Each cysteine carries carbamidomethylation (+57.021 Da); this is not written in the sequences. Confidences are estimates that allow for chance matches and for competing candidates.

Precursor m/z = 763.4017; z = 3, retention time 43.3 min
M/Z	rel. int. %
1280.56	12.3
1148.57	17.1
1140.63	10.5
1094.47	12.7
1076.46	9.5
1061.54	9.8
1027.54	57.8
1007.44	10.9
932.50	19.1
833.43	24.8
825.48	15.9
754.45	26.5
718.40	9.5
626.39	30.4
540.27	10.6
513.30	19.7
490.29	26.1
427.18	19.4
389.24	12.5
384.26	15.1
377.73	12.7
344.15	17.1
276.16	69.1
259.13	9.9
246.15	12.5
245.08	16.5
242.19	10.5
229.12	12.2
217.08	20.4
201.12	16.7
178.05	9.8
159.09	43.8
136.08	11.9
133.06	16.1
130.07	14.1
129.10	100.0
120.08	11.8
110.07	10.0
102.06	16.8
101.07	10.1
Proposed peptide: KGVVEIQASDLSEVDEVTIKE
Match probability: 0.99
Modified residues: none
Chemical formula: C98H166N24O38
Calculated mass: 2287.1795 Da
Precursor error: +1.7 ppm
Cleavages seen: 14 of 20
Source protein: ADF-H domain-containing protein (BOX15_Mlig023025g2, A0A267GWC8)
Observed mass: 2287.183 Da
Residues whose order the peaks leave open: K1-V4, S9-D10, E16-V17, K20-E21
Explained peaks:
276.16 y2 +KE
389.24 y3 +I
490.29 y4 +T
718.40 y6 +EV
833.43 y7 +D
932.50 y8 +V
1061.54 y9 +E
1148.57 y10 +S
384.26 b4
513.30 b5 +E
626.39 b6 +I
754.45 b7 +Q
377.73 b7++
825.48 b8 +A
1027.54 b10 +SD
1140.63 b11 +L
259.13 y2-NH3
201.12 int LS
217.08 int SE
229.12 int VE
242.19 int IK
245.08 int DE
344.15 int EVD
101.07 Imm-Q
102.06 Imm-E

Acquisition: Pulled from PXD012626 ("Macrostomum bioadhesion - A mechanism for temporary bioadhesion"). Sample origin: Macrostomum lignano. Sample conditions: strain: DV1; material: tail tissue; extract: deglycosylated. Enzyme: Lys-N. Instrument and fragmentation method: Q Exactive, HCD.